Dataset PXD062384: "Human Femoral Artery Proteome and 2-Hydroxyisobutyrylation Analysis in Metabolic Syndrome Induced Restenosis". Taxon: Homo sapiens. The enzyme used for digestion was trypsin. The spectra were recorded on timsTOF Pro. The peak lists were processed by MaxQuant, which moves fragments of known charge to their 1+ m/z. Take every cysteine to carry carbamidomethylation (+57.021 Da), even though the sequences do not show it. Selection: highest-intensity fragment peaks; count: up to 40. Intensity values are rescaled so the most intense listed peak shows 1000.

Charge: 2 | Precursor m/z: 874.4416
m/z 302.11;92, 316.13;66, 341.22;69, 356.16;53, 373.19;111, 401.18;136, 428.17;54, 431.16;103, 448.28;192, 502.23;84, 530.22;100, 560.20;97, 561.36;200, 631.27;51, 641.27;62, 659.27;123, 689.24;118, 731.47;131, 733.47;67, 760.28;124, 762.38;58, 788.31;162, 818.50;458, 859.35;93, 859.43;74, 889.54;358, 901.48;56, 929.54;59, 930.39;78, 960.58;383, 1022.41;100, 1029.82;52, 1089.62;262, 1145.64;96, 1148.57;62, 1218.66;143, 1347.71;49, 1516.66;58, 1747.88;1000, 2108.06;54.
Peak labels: 448.28 (y4), 561.36 (y5), 731.47 (y7), 818.50 (y8), 889.54 (y9), 960.58 (y10), 1089.62 (y11), 1218.66 (y12), 1347.71 (y13), 401.18 (b3), 530.22 (b4), 659.27 (b5), 788.31 (b6), 859.35 (b7), 930.39 (b8), 373.19 (a3), 502.23 (a4), 631.27 (a5), 1747.88 (precursor), 302.11 (internal N(+0.98)W), 316.13 (internal WE), 431.16 (internal N(+0.98)WE)
Peptide: VN(+0.98)WEEEAASGLLTSLK
Assignment confidence: strong
PTMs: deamidation on N2
Formula: C77H122N18O28
Calculated monoisotopic mass: 1746.8676 Da
Error: +0.6 ppm
Intensity explained: 77%
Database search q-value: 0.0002
Source protein: Apolipoprotein B-100 (APOB, P04114)
Order not shown by the fragments: V1-W3, G10-L11, T13-K16